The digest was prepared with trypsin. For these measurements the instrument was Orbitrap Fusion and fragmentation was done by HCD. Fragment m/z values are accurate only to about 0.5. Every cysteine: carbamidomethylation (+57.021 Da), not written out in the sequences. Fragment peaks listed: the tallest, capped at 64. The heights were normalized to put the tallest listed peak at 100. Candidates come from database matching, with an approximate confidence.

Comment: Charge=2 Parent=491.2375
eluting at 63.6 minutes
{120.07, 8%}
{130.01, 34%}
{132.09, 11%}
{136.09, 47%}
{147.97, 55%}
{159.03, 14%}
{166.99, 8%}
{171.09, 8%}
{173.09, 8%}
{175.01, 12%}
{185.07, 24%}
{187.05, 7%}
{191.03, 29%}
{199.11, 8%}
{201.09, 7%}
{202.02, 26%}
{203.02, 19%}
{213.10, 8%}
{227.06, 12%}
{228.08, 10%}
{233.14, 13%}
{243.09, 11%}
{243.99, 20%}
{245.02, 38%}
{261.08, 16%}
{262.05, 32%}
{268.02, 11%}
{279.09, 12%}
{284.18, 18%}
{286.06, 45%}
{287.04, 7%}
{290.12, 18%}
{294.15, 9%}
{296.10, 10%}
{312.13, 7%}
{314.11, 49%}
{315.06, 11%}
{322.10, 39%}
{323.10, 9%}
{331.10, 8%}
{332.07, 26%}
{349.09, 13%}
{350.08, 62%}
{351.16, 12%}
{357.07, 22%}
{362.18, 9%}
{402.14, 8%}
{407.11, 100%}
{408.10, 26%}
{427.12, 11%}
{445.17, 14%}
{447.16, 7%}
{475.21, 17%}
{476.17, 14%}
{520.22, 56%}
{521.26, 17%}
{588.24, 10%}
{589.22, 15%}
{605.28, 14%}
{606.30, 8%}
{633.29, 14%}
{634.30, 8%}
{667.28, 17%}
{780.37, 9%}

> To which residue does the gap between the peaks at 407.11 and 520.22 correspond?
Subtraction gives 113.11, which matches the residue mass of leucine or isoleucine (L/I) (113.08).

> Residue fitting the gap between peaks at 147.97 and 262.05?
A gap of 114.08 fits asparagine (N), residue mass 114.04.

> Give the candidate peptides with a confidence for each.
YWGILSNE
Conf.: 0.99

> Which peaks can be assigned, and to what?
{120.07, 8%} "unassigned"
{130.01, 34%} "y1-H2O"
{132.09, 11%} "unassigned"
{136.09, 47%} "unassigned"
{147.97, 55%} "y1"
{159.03, 14%} "imm(W)"
{166.99, 8%} "unassigned"
{171.09, 8%} "unassigned"
{173.09, 8%} "unassigned"
{175.01, 12%} "unassigned"
{185.07, 24%} "unassigned"
{187.05, 7%} "unassigned"
{191.03, 29%} "unassigned"
{199.11, 8%} "unassigned"
{201.09, 7%} "unassigned"
{202.02, 26%} "unassigned"
{203.02, 19%} "unassigned"
{213.10, 8%} "unassigned"
{227.06, 12%} "unassigned"
{228.08, 10%} "unassigned"
{233.14, 13%} "unassigned"
{243.09, 11%} "unassigned"
{243.99, 20%} "y2-H2O"
{245.02, 38%} "y2-NH3"
{261.08, 16%} "unassigned"
{262.05, 32%} "y2"
{268.02, 11%} "unassigned"
{279.09, 12%} "unassigned"
{284.18, 18%} "unassigned"
{286.06, 45%} "unassigned"
{287.04, 7%} "unassigned"
{290.12, 18%} "unassigned"
{294.15, 9%} "unassigned"
{296.10, 10%} "unassigned"
{312.13, 7%} "unassigned"
{314.11, 49%} "unassigned"
{315.06, 11%} "unassigned"
{322.10, 39%} "a2"
{323.10, 9%} "unassigned"
{331.10, 8%} "y3-H2O"
{332.07, 26%} "b2-H2O or y3-NH3"
{349.09, 13%} "y3"
{350.08, 62%} "b2"
{351.16, 12%} "b2 M+1"
{357.07, 22%} "unassigned"
{362.18, 9%} "unassigned"
{402.14, 8%} "unassigned"
{407.11, 100%} "b3"
{408.10, 26%} "b3 M+1"
{427.12, 11%} "unassigned"
{445.17, 14%} "y4-NH3"
{447.16, 7%} "unassigned"
{475.21, 17%} "unassigned"
{476.17, 14%} "unassigned"
{520.22, 56%} "b4"
{521.26, 17%} "b4 M+1"
{588.24, 10%} "unassigned"
{589.22, 15%} "unassigned"
{605.28, 14%} "unassigned"
{606.30, 8%} "unassigned"
{633.29, 14%} "b5"
{634.30, 8%} "unassigned"
{667.28, 17%} "unassigned"
{780.37, 9%} "unassigned"

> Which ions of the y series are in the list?
y1, y2 and y3.

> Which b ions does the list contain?
b2, b3, b4 and b5.

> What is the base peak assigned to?
mz=407.11; ion=b3; description=the first 3 residues (YWG), charge 1+

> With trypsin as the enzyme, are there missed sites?
None present.